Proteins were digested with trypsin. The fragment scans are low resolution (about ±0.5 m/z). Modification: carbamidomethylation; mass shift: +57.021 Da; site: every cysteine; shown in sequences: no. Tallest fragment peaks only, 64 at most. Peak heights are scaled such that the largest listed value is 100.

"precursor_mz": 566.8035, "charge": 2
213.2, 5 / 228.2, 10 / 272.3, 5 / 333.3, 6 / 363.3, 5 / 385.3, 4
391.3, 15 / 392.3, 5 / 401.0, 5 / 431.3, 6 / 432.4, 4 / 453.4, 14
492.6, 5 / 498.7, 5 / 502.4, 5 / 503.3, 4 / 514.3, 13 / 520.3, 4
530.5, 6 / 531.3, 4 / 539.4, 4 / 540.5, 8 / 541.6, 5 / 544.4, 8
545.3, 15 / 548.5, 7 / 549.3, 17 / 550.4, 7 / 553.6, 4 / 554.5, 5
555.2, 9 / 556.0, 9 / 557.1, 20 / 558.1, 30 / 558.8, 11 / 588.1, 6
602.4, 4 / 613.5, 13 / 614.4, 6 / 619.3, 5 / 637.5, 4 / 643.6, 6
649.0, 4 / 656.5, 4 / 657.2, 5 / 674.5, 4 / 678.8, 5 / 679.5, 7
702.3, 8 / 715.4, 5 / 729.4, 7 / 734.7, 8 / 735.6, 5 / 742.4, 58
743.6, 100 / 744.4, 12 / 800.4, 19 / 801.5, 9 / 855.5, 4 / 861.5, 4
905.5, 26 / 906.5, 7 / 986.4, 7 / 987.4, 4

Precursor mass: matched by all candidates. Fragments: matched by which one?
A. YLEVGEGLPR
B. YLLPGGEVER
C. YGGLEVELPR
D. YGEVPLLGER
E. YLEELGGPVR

Candidate C. Matched fragment ions of the b and y series: 3 for A, 2 for B, 10 for C, 1 for D and 0 for E.

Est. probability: 99%
Assignments:
  272.3 y2
  363.3 a4
  385.3 y3
  391.3 b4
  392.3 b4 iso1
  502.4 b5-H2O
  514.3 y4
  520.3 b5
  558.1 precursor-H2O 2+
  613.5 y5
  614.4 y5 iso1
  619.3 b6
  742.4 y6
  855.5 y7
  861.5 b8